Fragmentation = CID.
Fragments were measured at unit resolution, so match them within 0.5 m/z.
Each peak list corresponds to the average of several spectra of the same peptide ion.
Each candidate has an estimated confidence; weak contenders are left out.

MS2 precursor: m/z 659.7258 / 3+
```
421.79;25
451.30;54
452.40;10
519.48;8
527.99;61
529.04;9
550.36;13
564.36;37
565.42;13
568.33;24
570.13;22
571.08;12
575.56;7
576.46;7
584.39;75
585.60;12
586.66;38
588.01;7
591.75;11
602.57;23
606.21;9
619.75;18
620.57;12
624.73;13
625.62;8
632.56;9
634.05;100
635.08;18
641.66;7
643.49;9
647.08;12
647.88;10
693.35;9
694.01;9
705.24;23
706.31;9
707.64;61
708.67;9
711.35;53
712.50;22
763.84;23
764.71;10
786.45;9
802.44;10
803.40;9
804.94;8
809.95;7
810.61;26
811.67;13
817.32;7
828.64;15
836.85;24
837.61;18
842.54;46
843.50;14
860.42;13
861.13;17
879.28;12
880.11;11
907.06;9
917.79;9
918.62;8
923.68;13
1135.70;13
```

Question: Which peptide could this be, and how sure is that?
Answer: (itraq8)-TAVEHPDIVFLK(itraq8)
Assignment confidence: 0.99

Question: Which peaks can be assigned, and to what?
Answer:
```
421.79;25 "b5^2"
451.30;54 "y1"
452.40;10 "y1 13C"
519.48;8 "unknown"
527.99;61 "b7^2"
529.04;9 "unknown"
550.36;13 "unknown"
564.36;37 "y2"
565.42;13 "y2 13C"
568.33;24 "y7^2"
570.13;22 "unknown"
571.08;12 "unknown"
575.56;7 "b8-H2O^2"
576.46;7 "unknown"
584.39;75 "b8^2"
585.60;12 "unknown"
586.66;38 "unknown"
588.01;7 "unknown"
591.75;11 "unknown"
602.57;23 "unknown"
606.21;9 "unknown"
619.75;18 "unknown"
620.57;12 "unknown"
624.73;13 "unknown"
625.62;8 "unknown"
632.56;9 "unknown"
634.05;100 "b9^2"
635.08;18 "unknown"
641.66;7 "unknown"
643.49;9 "unknown"
647.08;12 "unknown"
647.88;10 "unknown"
693.35;9 "unknown"
694.01;9 "unknown"
705.24;23 "b4"
706.31;9 "b4 13C"
707.64;61 "b10^2"
708.67;9 "unknown"
711.35;53 "y3"
712.50;22 "y3 13C"
763.84;23 "b11^2"
764.71;10 "unknown"
786.45;9 "y11^2"
802.44;10 "unknown"
803.40;9 "unknown"
804.94;8 "unknown"
809.95;7 "unknown"
810.61;26 "y4"
811.67;13 "y4 13C"
817.32;7 "unknown"
828.64;15 "unknown"
836.85;24 "unknown"
837.61;18 "unknown"
842.54;46 "b5"
843.50;14 "b5 13C"
860.42;13 "unknown"
861.13;17 "unknown"
879.28;12 "unknown"
880.11;11 "unknown"
907.06;9 "unknown"
917.79;9 "unknown"
918.62;8 "unknown"
923.68;13 "y5"
1135.70;13 "y7"
```

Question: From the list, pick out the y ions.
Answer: y1, y2, y3, y4, y5, y7 and y11.

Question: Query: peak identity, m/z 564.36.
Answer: The ion y2 accounts for m/z 564.36: the last 2 residues (LK), charge 1+.

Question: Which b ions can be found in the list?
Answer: b4, b5, b7, b8, b9, b10 and b11.